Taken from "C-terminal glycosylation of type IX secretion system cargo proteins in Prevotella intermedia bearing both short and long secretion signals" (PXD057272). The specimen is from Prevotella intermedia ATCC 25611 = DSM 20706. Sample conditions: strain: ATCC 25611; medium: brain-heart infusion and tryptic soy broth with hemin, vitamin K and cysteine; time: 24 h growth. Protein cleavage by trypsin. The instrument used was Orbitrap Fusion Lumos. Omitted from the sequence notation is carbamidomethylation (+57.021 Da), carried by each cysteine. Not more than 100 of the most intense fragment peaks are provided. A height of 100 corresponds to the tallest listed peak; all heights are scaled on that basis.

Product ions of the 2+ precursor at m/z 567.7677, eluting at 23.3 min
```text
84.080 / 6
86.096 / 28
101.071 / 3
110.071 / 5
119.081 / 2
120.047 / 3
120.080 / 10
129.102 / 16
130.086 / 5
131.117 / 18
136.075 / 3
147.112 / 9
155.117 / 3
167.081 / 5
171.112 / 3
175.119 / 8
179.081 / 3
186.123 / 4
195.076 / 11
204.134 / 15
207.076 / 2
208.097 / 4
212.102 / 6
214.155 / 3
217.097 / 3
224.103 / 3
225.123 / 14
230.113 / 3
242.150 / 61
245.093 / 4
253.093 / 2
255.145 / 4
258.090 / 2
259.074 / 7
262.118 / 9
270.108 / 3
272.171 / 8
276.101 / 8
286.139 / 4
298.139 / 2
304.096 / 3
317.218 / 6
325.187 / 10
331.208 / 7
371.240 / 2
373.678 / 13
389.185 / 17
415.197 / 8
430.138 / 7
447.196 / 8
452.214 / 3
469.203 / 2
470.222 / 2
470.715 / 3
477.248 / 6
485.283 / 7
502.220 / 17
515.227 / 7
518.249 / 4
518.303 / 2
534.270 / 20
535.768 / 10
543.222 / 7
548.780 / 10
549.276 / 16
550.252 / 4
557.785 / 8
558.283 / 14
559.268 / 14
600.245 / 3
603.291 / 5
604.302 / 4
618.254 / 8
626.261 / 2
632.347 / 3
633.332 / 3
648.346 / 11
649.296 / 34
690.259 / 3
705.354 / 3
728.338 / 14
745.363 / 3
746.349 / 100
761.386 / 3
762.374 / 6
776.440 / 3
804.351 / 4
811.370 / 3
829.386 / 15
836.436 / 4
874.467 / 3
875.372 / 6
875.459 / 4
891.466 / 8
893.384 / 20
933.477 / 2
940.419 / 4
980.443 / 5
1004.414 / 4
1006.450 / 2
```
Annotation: 147.112: y1 | 204.134: y2 | 317.218: y3 | 477.248: y4 | 534.270: y5 | 649.296: y6 | 746.349: y7 | 373.678: y7(2+) | 893.384: y8 | 447.196: y8(2+) | 242.150: b2 | 389.185: b3 | 129.102: y1-18 | 130.086: y1-17 | 186.123: y2-18 | 829.386: y8-64 | 415.197: y8-64(2+) | 1004.414: y9-17 | 225.123: b2-17 | 325.187: b3-64 | 214.155: a2 | 535.768: precursor-64(2+) | 171.112: IG internal | 245.093: M(ox)P internal | 270.108: PN(deam)G internal | 276.101: QM(ox) internal | 430.138: PN(deam)GC internal | 543.222: PN(deam)GCI internal | 600.245: PN(deam)GCIG internal | 84.080: immonium K-17 | 86.096: immonium L/I | 101.071: immonium Q
Peptide call: IQM(ox)PN(deam)GCIGK (secure, 99%)
Elemental formula: C46H79N13O16S2; Precursor mass error: -0.1 ppm; Share of listed intensity explained: 56%; Bonds covered: 8 of 9; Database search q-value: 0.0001; Residues the ladder does not order: I1-Q2